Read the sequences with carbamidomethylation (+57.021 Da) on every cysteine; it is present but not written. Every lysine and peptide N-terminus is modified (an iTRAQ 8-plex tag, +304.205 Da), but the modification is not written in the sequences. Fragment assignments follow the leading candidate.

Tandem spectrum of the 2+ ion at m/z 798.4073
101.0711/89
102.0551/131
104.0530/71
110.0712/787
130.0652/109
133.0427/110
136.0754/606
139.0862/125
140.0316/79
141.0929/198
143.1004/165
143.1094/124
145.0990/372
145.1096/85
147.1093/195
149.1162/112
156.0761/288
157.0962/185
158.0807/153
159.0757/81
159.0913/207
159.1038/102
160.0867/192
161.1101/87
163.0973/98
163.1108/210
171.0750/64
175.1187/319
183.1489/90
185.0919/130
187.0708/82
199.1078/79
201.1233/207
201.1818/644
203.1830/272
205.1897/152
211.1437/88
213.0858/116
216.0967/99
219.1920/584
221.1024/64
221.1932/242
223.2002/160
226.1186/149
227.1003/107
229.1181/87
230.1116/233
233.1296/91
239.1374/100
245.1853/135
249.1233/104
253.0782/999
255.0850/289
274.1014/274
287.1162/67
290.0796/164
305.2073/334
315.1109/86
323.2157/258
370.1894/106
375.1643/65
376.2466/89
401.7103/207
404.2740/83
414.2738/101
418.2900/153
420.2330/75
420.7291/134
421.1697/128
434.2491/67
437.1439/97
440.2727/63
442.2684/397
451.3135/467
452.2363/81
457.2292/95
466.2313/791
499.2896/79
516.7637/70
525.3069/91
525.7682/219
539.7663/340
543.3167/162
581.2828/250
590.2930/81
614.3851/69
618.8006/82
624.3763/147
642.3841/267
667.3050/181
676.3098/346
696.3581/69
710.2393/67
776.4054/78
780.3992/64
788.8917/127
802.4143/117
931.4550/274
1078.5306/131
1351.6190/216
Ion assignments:
102.0551 → imm. E
110.0712 → imm. H
133.0427 → imm. C(cam)
245.1853 → y_2
274.1014 → int. TGD
414.2738 → a_1
421.1697 → int. FTGD
437.1439 → int. CEF
442.2684 → b_1
457.2292 → b_5-H2O^2
466.2313 → b_5^2
525.3069 → b_2-H2O
539.7663 → b_6^2
543.3167 → b_2
581.2828 → b_7-H2O^2
590.2930 → b_7^2
614.3851 → a_3
618.8006 → b_8^2
624.3763 → b_3-H2O
642.3841 → b_3
667.3050 → b_9-H2O^2
676.3098 → b_9^2
802.4143 → b_4
931.4550 → b_5
1078.5306 → b_6
1351.6190 → b_9
Peptide call: HTVCEFTGDIL
Match confidence: 99%
Modified residues: only the fixed ones
Error: +2.0 ppm
Protein match: Vacuolar ATP synthase subunit B K form (C7M84_017243, A0A423SKV8)
Taxon: Penaeus vannamei
Residues whose order the peaks leave open: none

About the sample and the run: Source species: Penaeus vannamei. The peptides result from digestion with trypsin. The peptides were measured on Q Exactive HF.